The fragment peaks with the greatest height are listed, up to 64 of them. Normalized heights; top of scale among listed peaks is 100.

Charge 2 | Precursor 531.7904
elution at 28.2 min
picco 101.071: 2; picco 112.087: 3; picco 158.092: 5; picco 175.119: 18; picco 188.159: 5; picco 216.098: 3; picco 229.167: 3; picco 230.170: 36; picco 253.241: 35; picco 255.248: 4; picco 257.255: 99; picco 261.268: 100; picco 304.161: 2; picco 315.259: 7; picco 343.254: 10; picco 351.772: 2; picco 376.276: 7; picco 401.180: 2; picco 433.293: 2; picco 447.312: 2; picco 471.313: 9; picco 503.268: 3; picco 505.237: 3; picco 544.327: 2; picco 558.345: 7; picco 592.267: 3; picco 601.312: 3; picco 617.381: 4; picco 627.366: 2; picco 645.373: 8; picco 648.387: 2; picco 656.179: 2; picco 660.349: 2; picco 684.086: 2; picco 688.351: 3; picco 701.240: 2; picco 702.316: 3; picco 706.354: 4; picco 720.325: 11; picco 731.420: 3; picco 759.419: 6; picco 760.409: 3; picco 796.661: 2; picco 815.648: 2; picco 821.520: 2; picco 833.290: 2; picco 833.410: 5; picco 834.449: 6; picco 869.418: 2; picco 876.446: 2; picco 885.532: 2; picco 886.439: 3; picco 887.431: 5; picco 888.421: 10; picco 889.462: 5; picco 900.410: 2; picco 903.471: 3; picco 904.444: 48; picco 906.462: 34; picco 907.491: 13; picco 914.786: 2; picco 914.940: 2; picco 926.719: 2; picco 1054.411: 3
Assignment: (tmt)-LQSSNER (0.98)
Elemental formula: C40[13C]4H76N13[15N]O16
Calculated monoisotopic mass: 1061.5668 Da
Mass error: -0.5 ppm
Share of listed intensity explained: 24%
Cleavages seen: 6 of 6
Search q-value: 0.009
Neutral mass: 1061.566 Da
Residues whose order the peaks leave open: none
Peak assignments: 101.07 Q immonium; 112.09 R-NH3 immonium; 158.09 y1-NH3; 175.12 y1; 230.17 intact tag; 304.16 y2; 315.26 a1; 343.25 b1; 401.18 y3-NH3; 471.31 b2; 505.24 y4; 558.35 b3; 592.27 y5; 617.38 a4; 627.37 b4-H2O; 645.37 b4; 702.32 y6-H2O; 720.33 y6; 731.42 a5; 759.42 b5

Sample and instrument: The sample was obtained from Mytilus galloprovincialis. Proteins were cut into peptides with trypsin. Spectra from LTQ Orbitrap Elite.